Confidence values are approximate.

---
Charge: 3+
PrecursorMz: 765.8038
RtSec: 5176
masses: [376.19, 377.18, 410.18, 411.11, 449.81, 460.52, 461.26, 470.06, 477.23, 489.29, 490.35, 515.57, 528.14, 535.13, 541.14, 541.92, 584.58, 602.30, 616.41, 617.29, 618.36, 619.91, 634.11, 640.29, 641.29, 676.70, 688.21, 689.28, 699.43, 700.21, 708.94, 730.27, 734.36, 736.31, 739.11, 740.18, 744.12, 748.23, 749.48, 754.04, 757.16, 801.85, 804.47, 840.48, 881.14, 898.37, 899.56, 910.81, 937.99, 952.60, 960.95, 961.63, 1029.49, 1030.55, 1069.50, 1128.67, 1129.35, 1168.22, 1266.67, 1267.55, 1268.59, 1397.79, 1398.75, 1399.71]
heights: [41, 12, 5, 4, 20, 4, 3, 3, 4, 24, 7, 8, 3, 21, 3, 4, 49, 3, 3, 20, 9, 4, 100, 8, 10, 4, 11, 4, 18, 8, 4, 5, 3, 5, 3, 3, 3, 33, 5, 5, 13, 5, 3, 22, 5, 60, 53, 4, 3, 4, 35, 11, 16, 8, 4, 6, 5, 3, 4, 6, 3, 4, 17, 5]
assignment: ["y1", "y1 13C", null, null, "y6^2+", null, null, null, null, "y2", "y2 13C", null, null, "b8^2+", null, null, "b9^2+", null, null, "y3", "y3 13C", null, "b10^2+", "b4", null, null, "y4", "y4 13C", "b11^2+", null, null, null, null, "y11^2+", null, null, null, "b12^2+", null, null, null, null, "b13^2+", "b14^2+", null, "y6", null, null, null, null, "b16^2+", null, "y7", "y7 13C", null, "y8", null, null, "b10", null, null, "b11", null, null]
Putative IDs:
1. (+229.16)-LSPLPSLMVVMPLAQIK(+229.16), confident
Mods: a TMT 6/10/11-plex tag on the N-terminus and a TMT 6/10/11-plex tag on K17; Molecular formula: C101[13C]8H189N21[15N]2O25S2; Cleavages seen: 11 of 16; Species: Homo sapiens; Measured neutral mass: 2294.390 Da; Order taken from the database: L1-L4, P5-S6, L7-M8

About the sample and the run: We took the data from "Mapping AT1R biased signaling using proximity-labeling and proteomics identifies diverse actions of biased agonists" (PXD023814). The sample comes from Homo sapiens. Sample conditions: material: cells (streptavidin-enriched proximity-labeled proteins); genotype: doxycycline-inducible AT1R-APEX overexpression; extract: biotin-streptavidin enrichment; method: TMT multiplexed labeling, Orbitrap. Digestion: trypsin. Which fragmentation method? CID. Fragment tolerance: 0.5 m/z.